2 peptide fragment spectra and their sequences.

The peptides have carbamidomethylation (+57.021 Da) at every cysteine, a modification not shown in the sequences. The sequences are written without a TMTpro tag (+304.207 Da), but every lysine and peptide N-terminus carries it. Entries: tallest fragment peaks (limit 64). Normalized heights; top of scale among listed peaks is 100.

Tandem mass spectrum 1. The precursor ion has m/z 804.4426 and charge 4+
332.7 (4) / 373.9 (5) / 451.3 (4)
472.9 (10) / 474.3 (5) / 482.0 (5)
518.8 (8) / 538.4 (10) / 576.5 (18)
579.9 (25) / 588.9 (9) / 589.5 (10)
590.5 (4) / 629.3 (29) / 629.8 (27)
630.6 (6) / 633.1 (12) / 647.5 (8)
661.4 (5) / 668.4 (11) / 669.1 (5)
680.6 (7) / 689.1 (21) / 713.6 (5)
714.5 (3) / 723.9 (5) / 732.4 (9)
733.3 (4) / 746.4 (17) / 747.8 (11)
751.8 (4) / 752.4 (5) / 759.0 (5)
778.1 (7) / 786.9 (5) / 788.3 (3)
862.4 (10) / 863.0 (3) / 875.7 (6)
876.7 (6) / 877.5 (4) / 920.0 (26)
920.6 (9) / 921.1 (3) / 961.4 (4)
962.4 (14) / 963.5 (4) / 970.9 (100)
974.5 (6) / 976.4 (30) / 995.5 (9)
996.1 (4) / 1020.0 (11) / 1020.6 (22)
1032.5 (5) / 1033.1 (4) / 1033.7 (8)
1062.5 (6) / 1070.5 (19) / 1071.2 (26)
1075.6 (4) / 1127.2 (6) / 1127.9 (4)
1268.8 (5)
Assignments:
ion	m/z
y3^2 +KGR	332.7
y6^2 +QED	518.8
y7^2 +D	576.5
y8^2 +I	633.1
y9^2 +A	668.4
y10^2 +Q	732.4
y12^2 +LF	862.4
y13^2 +D	920.0
y14^2 +T	970.9
y15^2 +V	1020.0
y16^2 +T	1070.5
y17^2 +L	1127.2
b7	962.4
b8 +L	1075.6
b8^2	538.4
b9^2 +T	588.9
b11^2 +VT	689.1
b14^2 +DLF	876.7
b16^2 +QA	976.4
b4-H2O	629.3
b5 or b12^2	746.4
b7 isotope	963.5
Top hit: TALGVSELTVTDLFQAIDQEDKGR
Estimated probability: 99%
Chemical formula: C128[13C]14H234N32[15N]4O47; Bonds covered: 12 of 23

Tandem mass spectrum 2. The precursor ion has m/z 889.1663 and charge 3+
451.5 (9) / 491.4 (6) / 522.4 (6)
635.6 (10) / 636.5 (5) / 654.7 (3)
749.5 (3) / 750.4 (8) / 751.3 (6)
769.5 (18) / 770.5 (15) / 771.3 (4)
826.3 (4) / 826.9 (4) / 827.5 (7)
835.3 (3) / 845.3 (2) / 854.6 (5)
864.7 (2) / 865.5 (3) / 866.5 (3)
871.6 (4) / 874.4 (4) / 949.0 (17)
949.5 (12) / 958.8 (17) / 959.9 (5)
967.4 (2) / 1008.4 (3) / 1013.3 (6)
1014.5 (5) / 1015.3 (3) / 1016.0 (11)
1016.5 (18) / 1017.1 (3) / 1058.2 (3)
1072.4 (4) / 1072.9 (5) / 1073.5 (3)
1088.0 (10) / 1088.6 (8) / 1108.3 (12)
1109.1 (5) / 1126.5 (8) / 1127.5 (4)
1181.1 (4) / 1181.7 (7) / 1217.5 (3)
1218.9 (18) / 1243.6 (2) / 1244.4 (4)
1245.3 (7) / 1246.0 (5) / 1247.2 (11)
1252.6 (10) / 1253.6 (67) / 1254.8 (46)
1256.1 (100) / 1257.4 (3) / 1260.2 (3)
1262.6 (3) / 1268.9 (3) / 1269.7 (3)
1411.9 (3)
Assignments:
ion	m/z
y1 +K	451.5
y2 +A	522.4
y3 +L	635.6
y7	1411.9
y11^2	949.0
y13^2 +YD	1088.0
b1 +W	491.4
b3 +YD	769.5
b10^2	958.8
b11^2 +D	1016.5
b13^2 +LA	1108.3
Top hit: WYDLMIQNKDDLAK
Estimated probability: 99%
Chemical formula: C103[13C]21H196N22[15N]6O33S; Bonds covered: 7 of 13

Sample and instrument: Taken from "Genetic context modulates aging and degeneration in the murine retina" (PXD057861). This one is from Mus musculus. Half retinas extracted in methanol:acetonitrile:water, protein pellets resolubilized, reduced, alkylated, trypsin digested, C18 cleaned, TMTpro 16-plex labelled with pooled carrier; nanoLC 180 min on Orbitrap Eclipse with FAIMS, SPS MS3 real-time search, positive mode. The sample: material: retina; mixed conditions: nine mouse strains at 4, 12 and 18 months, both sexes, plus pooled carrier channel. Proteolysis: trypsin. Acquired on Orbitrap Eclipse with CID. The fragment scans are low resolution (about ±0.5 m/z).